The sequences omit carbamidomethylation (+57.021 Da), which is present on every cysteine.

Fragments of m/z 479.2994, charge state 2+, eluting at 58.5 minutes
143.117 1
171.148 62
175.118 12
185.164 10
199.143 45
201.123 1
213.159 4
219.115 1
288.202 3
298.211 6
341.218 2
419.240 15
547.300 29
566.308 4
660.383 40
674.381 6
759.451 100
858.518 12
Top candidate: VVVLQMLR
Probability: 99%
Modified residues: none; Formula: C43H80N12O10S; Precursor error: +0.1 ppm; Bond coverage: 7 of 7; Order not shown by the fragments: none
Peak labels:
- y1 +R, 175.118
- y2 +L, 288.202
- y3 +M, 419.240
- y4 +Q, 547.300
- y5 +L, 660.383
- y6 +V, 759.451
- y7 +V, 858.518
- b2 +VV, 199.143
- b3 +V, 298.211
- a2, 171.148
- int VL-CO, 185.164
- int VL, 213.159
- int VLQ, 341.218

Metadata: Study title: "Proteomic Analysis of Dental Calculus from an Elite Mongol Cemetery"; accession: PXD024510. Conditions of this sample: organism: Homo sapiens; material: dental calculus (archaeological); extract: SP3 protein extraction, trypsin digest. The protein sample was treated with trypsin for digestion. The mass spectrometer was Q Exactive.